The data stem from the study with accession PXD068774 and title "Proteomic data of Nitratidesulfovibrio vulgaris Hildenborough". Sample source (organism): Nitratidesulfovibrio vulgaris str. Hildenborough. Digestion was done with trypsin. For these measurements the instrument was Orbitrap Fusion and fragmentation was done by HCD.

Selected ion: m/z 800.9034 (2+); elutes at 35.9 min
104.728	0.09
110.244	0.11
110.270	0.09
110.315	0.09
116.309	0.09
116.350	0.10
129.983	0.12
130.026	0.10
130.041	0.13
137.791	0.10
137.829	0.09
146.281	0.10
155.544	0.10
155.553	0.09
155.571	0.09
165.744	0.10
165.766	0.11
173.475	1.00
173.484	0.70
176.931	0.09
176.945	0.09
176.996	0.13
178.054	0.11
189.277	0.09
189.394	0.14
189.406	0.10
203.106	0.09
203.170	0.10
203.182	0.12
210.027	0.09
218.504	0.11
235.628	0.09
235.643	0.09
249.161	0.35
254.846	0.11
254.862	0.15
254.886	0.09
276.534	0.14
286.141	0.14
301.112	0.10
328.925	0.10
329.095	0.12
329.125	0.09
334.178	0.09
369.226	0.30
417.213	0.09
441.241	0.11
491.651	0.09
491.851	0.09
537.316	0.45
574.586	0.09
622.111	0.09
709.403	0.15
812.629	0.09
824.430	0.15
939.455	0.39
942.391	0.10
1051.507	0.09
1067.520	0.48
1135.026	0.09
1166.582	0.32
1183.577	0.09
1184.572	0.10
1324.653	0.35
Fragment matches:
mz,ion
369.226,y3+ +PPR
537.316,y5+ +PA
709.403,y7+ +TA
824.430,y8+ +D
939.455,y9+ +D
1067.520,y10+ +Q
1166.582,y11+ +V
1324.653,y13+ +GT
334.178,b3+ +LYG
417.213,b4-H2O+
249.161,a2+
Best candidate: LYGTVQDDTAPAPPR (very high)
PTMs: none | Precursor error: +1.8 ppm | Explained intensity: 31% | Backbone bonds with an ion: 9 of 14 | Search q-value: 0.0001 | Taxon: Nitratidesulfovibrio vulgaris | Order taken from the database: L1-Y2, T9-A10, P11-A12, P13-R15